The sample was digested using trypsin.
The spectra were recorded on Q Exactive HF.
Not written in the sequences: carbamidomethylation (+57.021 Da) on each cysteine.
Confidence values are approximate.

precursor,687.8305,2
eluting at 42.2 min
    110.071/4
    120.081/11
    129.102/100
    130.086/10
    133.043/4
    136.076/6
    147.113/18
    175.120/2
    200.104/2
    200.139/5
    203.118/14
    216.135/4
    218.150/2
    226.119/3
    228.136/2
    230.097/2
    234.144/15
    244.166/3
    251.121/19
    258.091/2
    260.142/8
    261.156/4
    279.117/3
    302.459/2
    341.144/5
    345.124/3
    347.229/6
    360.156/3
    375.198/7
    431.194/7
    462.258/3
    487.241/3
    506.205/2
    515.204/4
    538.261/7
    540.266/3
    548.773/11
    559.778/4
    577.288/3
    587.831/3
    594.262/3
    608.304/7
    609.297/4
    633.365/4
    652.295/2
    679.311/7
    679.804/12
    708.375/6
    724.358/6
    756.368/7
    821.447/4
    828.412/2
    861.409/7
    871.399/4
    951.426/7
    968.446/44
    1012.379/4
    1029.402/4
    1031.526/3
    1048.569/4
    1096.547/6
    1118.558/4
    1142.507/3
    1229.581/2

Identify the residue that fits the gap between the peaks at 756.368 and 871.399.
The gap equals 115.031 and corresponds to aspartate (D), which has a residue mass of 115.027.

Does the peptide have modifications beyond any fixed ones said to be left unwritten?
Negative.

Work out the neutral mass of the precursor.
1373.646 Da, where the mass equals 2 times (m/z − 1.00728).

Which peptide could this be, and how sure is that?
FMKPDFAYNNK
Est. probability: 0.99

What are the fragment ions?
y1 (147.113); y2 (261.156); y3 (375.198); y4 (538.261); y5 (609.297); y6 (756.368); y7 (871.399); y8 (968.446); y9 (1096.547); y9²⁺ (548.773); b2 (279.117); y1-H2O (129.102); y1-NH3 (130.086); y8-NH3 (951.426); y9-NH3²⁺ (540.266); b4-NH3 (487.241); a2 (251.121); precursor-NH3²⁺ (679.311); int(PDF) (360.156); int(PDFA) (431.194); Imm-F (120.081); Imm-Y (136.076)

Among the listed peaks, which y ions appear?
y1, y2, y3, y4, y5, y6, y7, y8 and y9.

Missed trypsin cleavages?
No missed cleavages.

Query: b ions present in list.
b2.